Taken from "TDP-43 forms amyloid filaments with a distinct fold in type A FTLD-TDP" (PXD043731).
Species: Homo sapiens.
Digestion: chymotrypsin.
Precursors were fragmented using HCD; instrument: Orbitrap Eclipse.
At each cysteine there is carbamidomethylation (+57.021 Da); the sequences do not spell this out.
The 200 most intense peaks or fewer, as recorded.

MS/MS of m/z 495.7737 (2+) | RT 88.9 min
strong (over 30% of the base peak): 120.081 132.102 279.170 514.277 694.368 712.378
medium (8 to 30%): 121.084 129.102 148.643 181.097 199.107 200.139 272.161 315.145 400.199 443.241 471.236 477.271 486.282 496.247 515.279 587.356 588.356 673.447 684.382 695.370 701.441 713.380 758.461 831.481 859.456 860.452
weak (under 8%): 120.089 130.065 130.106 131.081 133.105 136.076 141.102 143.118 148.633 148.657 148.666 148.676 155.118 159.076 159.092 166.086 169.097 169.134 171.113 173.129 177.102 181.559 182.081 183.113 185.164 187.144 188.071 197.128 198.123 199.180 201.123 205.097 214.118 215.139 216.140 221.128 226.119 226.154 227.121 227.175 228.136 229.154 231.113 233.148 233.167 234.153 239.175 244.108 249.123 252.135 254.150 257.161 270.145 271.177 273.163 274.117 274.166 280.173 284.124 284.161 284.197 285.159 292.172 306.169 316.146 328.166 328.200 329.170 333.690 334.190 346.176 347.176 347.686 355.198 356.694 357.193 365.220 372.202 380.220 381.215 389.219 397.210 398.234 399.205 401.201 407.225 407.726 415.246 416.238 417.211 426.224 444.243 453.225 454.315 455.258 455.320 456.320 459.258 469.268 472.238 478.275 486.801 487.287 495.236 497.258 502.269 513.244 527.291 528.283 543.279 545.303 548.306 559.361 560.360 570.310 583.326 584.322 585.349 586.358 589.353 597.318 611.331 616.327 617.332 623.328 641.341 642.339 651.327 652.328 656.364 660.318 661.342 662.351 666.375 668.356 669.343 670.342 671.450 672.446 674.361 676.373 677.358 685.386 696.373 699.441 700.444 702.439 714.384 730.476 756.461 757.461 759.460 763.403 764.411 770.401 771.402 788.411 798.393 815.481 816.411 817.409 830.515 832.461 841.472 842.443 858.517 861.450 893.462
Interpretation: AKGWAPTFL (99%)
Modifications: none; Chemical formula: C49H71N11O11; Calculated monoisotopic mass: 989.5335 Da; Precursor error: -0.6 ppm; Intensity explained: 52%; Protein: Solute carrier family 25 member 3 (SLC25A3, Q00325); Precursor neutral mass: 989.533 Da
Peak labels: y1+ 132.102 | y2+ 279.170 | y3+ 380.220 | y4+ 477.271 | y5+ 548.306 | b2+ 200.139 | b3+ 257.161 | b4+ 443.241 | b5+ 514.277 | b6+ 611.331 | b6++ 306.169 | b7+ 712.378 | b7++ 356.694 | y4-H2O+ 459.258 | b2-NH3+ 183.113 | b7-H2O+ 694.368 | b7-H2O++ 347.686 | a4+ 415.246 | a5+ 486.282 | a7+ 684.382 | internal AP-CO 141.102 | internal AP 169.097 | internal PT-CO 171.113 | internal PT-H2O 181.097 | internal PT 199.107 | internal TF-CO 221.128 | internal TF-H2O 231.113 | internal GW 244.108 | internal TF 249.123 | internal APT-H2O 252.135 | internal APT 270.145 | internal GWA 315.145 | internal PTF-H2O 328.166 | internal PTF 346.176 | internal KGW 372.202 | internal APTF 417.211 | immonium F 120.081 | immonium W 159.092 | immonium F isotope 121.084 | y1+ isotope 133.105 | y2+ isotope 280.173 | internal GWA isotope 316.146 | internal PTF-H2O isotope 329.170 | internal PTF isotope 347.176 | b7++ isotope 357.193 | b4+ isotope 444.243 | y4+ isotope 478.275 | a5+ isotope 487.287 | b5+ isotope 515.279 | a7+ isotope 685.386 | b7-H2O+ isotope 695.370 | b7-H2O+ 2nd isotope 696.373 | b7+ isotope 713.380 | b7+ 2nd isotope 714.384